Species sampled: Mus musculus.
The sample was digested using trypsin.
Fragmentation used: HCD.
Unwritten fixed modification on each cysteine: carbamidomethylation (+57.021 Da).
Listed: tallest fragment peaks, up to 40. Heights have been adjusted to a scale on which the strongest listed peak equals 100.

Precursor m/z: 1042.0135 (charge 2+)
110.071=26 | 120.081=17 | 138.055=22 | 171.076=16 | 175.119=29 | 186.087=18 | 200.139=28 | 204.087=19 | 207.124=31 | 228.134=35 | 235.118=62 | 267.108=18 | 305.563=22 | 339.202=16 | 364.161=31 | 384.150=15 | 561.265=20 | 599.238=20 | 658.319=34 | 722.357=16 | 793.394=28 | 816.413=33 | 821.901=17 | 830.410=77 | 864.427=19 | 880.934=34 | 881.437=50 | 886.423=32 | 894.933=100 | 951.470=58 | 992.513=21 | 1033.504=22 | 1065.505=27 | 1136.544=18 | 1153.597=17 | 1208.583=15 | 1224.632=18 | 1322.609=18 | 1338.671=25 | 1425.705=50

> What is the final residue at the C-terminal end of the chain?
Residue: tyrosine (Y).

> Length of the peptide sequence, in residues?
The peptide is 18 residues long.

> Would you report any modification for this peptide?
None to report.

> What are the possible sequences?
NLNEQGLRDIANSPHELY
Confidence: 99%

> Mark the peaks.
y4+ = 561.265, y5+ = 658.319, b2+ = 228.134, b10+ = 1153.597, b11+ = 1224.632, b12+ = 1338.671, b13+ = 1425.705, b15++ = 830.410, b16++ = 894.933, b17++ = 951.470, b15-NH3++ = 821.901, b16-NH3++ = 886.423, a2+ = 200.139, p-NH3++ = 1033.504, QG internal = 186.087, PH-CO internal = 207.124, PH internal = 235.118, HE internal = 267.108, PHE internal = 364.161, H immonium = 110.071

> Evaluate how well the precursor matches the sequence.
Using the theoretical m/z of 1042.0138, one obtains an error of -0.3 ppm.

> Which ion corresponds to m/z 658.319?
m/z 658.319 is labelled y5+, which refers to the last 5 residues (PHELY), charge 1+.